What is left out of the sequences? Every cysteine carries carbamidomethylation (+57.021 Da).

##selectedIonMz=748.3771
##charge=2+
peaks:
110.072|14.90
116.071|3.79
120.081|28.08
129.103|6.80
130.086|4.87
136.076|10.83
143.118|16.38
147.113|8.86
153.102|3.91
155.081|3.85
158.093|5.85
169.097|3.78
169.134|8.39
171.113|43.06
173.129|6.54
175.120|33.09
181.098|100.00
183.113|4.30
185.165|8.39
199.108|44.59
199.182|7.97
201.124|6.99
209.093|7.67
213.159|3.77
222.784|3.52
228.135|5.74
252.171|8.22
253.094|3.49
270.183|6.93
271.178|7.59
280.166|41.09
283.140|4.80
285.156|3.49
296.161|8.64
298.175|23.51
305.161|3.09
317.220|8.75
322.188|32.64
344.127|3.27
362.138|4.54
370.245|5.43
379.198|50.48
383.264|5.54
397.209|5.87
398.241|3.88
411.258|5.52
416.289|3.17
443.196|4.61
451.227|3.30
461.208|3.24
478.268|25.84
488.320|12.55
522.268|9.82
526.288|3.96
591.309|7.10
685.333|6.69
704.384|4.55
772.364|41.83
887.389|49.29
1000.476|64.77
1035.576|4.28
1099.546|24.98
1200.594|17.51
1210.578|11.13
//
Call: [+27.9949]-GIPTVIDSYAEFR, likely
Neutral mass: 1494.740 Da
Interpreted peaks:
imm. F	120.081
imm. Y	136.076
y1-NH3	158.093
a2	171.113
internal TV-CO	173.129
y1	175.120
b2-H2O	181.098
internal TV-H2O	183.113
internal VI-CO	185.165
b2	199.108
internal TV	201.124
internal VI	213.159
internal PTV-H2O	280.166
b3	296.161
internal PTV	298.175
y2-NH3	305.161
y2	322.188
b4-H2O	379.198
b4	397.209
y3	451.227
b5-H2O	478.268
y4	522.268
internal PTVID	526.288
y5	685.333
y6	772.364
y7	887.389
y8	1000.476
y9	1099.546
y10	1200.594

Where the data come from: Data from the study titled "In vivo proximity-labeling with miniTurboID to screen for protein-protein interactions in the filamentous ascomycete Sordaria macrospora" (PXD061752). Organism: Sordaria macrospora. The sample: material: mycelium, biotin affinity-enriched proteins; medium: Biomalt maize medium. The sample was digested using trypsin. Mass spectrometer used: Q Exactive HF. Peaks come from MaxQuant's processed lists, in which most multiply charged fragments are given as 1+.